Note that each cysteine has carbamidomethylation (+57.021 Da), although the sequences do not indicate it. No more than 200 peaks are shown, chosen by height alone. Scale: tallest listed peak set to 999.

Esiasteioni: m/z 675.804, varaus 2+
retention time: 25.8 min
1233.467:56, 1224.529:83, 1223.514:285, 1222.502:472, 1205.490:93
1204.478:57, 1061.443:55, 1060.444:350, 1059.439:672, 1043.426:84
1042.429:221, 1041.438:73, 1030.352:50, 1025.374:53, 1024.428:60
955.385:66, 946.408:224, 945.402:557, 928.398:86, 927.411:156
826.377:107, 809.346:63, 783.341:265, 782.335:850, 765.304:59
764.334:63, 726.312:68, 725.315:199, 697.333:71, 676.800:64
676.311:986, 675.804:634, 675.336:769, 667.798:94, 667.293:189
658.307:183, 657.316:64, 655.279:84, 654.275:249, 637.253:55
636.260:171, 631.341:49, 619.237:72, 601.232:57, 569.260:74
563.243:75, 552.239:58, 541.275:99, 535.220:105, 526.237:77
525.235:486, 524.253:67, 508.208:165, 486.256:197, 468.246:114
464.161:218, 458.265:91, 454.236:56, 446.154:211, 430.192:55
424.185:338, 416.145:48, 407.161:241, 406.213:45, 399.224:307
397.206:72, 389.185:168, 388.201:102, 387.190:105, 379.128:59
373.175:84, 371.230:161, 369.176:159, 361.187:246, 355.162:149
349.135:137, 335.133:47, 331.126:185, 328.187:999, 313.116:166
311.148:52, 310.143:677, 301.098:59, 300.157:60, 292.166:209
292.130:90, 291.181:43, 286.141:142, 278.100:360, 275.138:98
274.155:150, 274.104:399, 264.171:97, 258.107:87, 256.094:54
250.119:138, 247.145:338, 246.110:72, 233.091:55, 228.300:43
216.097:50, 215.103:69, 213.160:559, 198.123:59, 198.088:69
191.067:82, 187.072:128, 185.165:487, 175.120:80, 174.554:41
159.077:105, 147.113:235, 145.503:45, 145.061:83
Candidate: KYNYGAETNM[Dioxidation]K
Probability: 90%
Formula: C57H87N15O21S
Cleavages seen: 10 of 10
Protein match: Egg-specific protein (693022, Q17219)
Observed mass: 1349.593 Da
Peak labels:
precursor++ isotope 676.311
y7 782.335
y2 310.143
y9 1059.439
precursor++ 675.804
y8 945.402
y4 525.235
y10 1222.502
y9 isotope 1060.444
y3 424.185
y10 isotope 1223.514
y7 isotope 783.341
y5 654.275
y3-NH3 407.161
y1 147.113
y8 isotope 946.408
y9-NH3 1042.429
b2 292.166
y6 725.315
precursor-NH3++ 667.293
y5-H2O 636.260
b3-NH3 389.185
y4-NH3 508.208
b8 927.411
b2-H2O 274.155
b7 826.377
b3-H2O 388.201
b2-NH3 275.138
a2 264.171
precursor-NH3++ isotope 667.798
y10-NH3 1205.490
y2-H2O 292.130
internal-GAE 258.107
y5 isotope 655.279
y9-NH3 isotope 1043.426
y4 isotope 526.237
y9-H2O 1041.438
b6 697.333
internal-TN-H2O 198.088
y7-H2O 764.334
b7-NH3 809.346
b9-NH3 1024.428
internal-TNM[Dioxidation] 379.128
y7-NH3 765.304
b4-NH3 552.239
b10 1204.478
y5-NH3 637.253
y9 2nd isotope 1061.443
y2 isotope 311.148
internal-TN 216.097
internal-NYG 335.133
b3 406.213

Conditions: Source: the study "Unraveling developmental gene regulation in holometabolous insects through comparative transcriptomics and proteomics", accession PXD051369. Organism: Bombyx mori. Sample conditions: material: whole animal; time: egg, freshly laid (white); stage: egg. Protease used: trypsin. Instrument: Orbitrap Exploris 480, HCD.